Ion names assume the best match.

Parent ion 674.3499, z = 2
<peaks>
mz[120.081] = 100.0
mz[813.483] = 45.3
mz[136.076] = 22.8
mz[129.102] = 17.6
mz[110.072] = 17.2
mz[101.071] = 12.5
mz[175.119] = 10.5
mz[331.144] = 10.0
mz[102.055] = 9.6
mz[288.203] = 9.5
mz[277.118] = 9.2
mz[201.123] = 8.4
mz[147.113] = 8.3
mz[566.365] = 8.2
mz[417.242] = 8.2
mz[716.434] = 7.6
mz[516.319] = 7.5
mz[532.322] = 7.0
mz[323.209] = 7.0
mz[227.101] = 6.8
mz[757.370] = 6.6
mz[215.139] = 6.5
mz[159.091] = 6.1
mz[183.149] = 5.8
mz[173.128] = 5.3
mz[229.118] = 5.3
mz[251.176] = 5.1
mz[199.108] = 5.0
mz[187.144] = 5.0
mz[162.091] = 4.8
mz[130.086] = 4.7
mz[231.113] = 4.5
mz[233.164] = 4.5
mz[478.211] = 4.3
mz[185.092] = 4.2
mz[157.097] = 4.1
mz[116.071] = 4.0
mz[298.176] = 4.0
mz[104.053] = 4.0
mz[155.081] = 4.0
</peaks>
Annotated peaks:
* 101.07 = imm(Q)
* 102.06 = imm(E)
* 120.08 = imm(F)
* 157.10 = internal-PS-CO
* 173.13 = internal-SL-CO
* 175.12 = y(1)
* 185.09 = internal-PS
* 199.11 = internal-EP-CO
* 201.12 = internal-SL
* 227.10 = internal-EP
* 229.12 = internal-VE
* 231.11 = a(2)
* 277.12 = internal-FE
* 288.20 = y(2)
* 298.18 = internal-PSL
* 417.24 = y(3)
* 516.32 = y(4)
* 716.43 = y(6)
* 813.48 = y(7)
Best candidate: [-17.0265]-QFFEPSLVEIR [99%]
Formula: C64H94N14O18
Error: -1.3 ppm
Bond coverage: 6 of 10
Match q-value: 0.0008
Species: Drosophila melanogaster
Measured neutral mass: 1346.685 Da
Residues whose order the peaks leave open: Q1-E4, S6-L7

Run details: Species: Drosophila melanogaster. Protease: trypsin. Measured on Q Exactive (HCD).